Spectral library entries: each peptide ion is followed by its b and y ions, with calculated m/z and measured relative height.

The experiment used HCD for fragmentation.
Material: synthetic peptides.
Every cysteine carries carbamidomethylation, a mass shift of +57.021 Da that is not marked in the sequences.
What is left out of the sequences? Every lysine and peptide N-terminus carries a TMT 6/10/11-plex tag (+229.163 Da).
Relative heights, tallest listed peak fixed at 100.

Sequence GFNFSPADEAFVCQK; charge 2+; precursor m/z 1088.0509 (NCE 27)
287.192	16	b1
376.276	46	y1
434.260	27	b2
504.334	29	y2
548.303	41	b3
664.365	74	y3
695.371	55	b4
697.353	6	y10++
763.433	29	y4
782.403	100	b5
910.502	22	y5
950.493	9	b7
981.539	23	y6
1065.520	80	b8
1110.582	67	y7
1194.563	14	b9
1225.608	7	y8
1265.600	9	b10
1296.646	3	y9
1393.698	39	y10
1412.668	11	b11
1480.730	17	y11
1511.737	13	b12
1627.799	4	y12
1671.767	3	b13
1741.842	3	y13
1799.826	2	b14

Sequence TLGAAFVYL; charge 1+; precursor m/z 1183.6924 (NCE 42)
295.165	3	y2
331.218	73	b1
444.302	37	b2
501.323	96	b3
572.361	100	b4
643.398	61	b5
790.466	12	b6
889.534	1	b7

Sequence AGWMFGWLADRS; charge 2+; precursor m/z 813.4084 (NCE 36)
262.151	100	y2
301.207	38	b1
358.229	33	b2
377.178	6	y3
448.215	9	y4
544.308	35	b3
561.299	9	y5
675.349	36	b4
747.378	8	y6
760.887	15	b11++
804.400	27	y7
822.417	23	b5
879.438	47	b6
951.468	17	y8
1065.518	25	b7
1082.509	17	y9
1178.602	12	b8
1249.639	4	b9
1268.588	6	y10
1325.609	20	y11
1364.666	15	b10

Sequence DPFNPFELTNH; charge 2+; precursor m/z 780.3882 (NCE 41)
156.077	78	y1
270.120	19	y2
345.197	81	b1
371.167	8	y3
442.250	15	b2
484.251	3	y4
589.318	25	b3
703.361	100	b4
800.414	6	b5
857.415	1	y7
947.482	8	b6
1076.525	13	b7
1189.609	2	b8

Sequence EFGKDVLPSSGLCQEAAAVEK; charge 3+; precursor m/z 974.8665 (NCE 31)
359.213	11	b1
376.276	44	y1
505.318	44	y2
518.297	56	b5++
567.832	33	b6++
604.387	44	y3
624.374	100	b7++
675.424	56	y4
746.461	56	y5
759.932	11	b10++
788.443	22	b11++
817.498	44	y6
838.430	33	y14++
844.985	33	b12++
925.000	22	b13++
946.541	33	y7
989.029	22	b14++
1035.588	22	b5
1053.551	33	b15++
1074.599	22	y8
1089.069	33	b16++
1124.588	22	b17++
1134.656	22	b6
1160.106	11	b18++
1209.641	11	b19++
1234.630	22	y9
1247.740	56	b7
1675.852	11	y14

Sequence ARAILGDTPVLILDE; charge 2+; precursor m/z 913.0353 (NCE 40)
148.060	6	y1
263.087	16	y2
301.207	1	b1
376.171	3	y3
457.308	3	b2
463.785	71	b7++
514.309	35	b8++
528.346	2	b3
562.835	49	b9++
612.369	100	b10++
641.430	2	b4
668.911	26	b11++
725.453	2	b12++
754.514	1	b5
811.535	1	b6
926.562	29	b7
1027.610	11	b8
1223.731	8	b10
1336.815	3	b11